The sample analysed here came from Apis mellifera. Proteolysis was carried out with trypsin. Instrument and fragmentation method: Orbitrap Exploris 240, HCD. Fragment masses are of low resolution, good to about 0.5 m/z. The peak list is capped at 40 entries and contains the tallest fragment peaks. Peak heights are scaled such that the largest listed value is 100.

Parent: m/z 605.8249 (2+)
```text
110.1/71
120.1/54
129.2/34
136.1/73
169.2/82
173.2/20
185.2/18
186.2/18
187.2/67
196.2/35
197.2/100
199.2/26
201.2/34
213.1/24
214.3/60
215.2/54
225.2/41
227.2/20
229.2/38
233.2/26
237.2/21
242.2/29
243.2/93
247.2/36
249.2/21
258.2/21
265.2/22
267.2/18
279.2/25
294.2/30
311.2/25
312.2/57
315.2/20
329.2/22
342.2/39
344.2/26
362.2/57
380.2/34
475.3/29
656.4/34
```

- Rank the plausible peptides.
  QLSLLGQEVHS (99%)

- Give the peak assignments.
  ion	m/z
immonium H	110.1
a2+	214.3
b2-NH3+ or y2-H2O+	225.2
b2+	242.2
y2+	243.2
b3-H2O+	311.2
b3-NH3+	312.2
b3+	329.2
y3+	342.2
y6+	656.4

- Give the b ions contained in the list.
  b2 and b3.

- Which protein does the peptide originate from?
  Protein sly1 homolog (410849, A0A7M7H2G3), residues 619 to 629.

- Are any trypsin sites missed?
  The peptide contains none.